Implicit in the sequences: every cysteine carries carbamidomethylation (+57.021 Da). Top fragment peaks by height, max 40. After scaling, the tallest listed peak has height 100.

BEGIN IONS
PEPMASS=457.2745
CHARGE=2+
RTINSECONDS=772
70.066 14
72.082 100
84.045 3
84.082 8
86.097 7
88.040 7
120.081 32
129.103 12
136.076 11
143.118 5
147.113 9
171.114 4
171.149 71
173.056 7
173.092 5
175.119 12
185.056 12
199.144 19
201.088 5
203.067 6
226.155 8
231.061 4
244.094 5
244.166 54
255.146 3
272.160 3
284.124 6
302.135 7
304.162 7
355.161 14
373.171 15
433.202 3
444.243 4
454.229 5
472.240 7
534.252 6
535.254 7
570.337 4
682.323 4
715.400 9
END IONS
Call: VVAETAVPK
Assignment confidence: 0.90
Modifications: none | Theoretical neutral mass: 912.5280 Da | Precursor error: +7.0 ppm | Matched intensity: 68% | Cleavages seen: 3 of 8 | Order taken from the database: A3-V7
Peaks accounted for: 70.066 is imm P, 72.082 is imm V, 84.045 is imm E-H2O, 84.082 is imm K-NH3, 129.103 is y1-H2O, 143.118 is VA-CO internal, 147.113 is y1, 171.114 is VA internal, 171.149 is a2, 173.092 is TA internal, 199.144 is b2, 201.088 is AE internal, 226.155 is y2-H2O, 244.166 is y2, 272.160 is TAV internal, 284.124 is AET-H2O internal, 302.135 is AET internal, 373.171 is AETA internal, 715.400 is y7

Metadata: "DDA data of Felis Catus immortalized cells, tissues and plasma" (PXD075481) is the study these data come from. Sample species: Felis catus. Conditions of this sample: material: brain tissue; health: healthy. Peptides were produced with trypsin as the protease. These are HCD spectra acquired on Q Exactive HF.